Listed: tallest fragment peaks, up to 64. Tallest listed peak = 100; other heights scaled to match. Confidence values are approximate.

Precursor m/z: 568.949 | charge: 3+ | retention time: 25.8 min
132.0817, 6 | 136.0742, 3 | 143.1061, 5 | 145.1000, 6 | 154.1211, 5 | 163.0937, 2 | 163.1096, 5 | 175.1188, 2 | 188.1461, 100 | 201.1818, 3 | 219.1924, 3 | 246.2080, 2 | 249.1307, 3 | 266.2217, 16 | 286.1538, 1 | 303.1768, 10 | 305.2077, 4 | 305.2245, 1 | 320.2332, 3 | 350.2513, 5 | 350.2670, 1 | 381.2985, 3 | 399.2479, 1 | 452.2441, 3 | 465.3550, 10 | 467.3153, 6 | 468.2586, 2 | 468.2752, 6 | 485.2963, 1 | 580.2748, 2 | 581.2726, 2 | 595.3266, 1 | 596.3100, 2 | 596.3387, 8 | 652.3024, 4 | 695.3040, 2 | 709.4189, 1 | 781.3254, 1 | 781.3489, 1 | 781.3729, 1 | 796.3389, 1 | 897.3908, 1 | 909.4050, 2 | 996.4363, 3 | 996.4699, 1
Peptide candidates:
1. (itraq8)-YQISQEAYDQR: near certain, 99%
Calculated monoisotopic mass: 1703.8422 Da | Intensity explained: 17% | Bonds covered: 9 of 10 | From protein: Tubulin folding cofactor B (TBCB, A0ABI7ZX21) | Neutral mass: 1703.825 Da | Residues the ladder does not order: Y8-D9
Matched peaks: 175.1188 is y1, 303.1768 is y2, 581.2726 is y4, 652.3024 is y5, 781.3489 is y6, 909.4050 is y7, 996.4363 is y8, 468.2752 is b1, 596.3387 is b2, 709.4189 is b3, 286.1538 is y2-NH3, 136.0742 is imm(Y)

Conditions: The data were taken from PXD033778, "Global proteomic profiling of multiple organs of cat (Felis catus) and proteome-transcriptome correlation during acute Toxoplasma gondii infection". In terms of species, the sample is from Felis catus. The sample: time: 7 days post-infection. Digest: trypsin. Which instrument? TripleTOF 5600.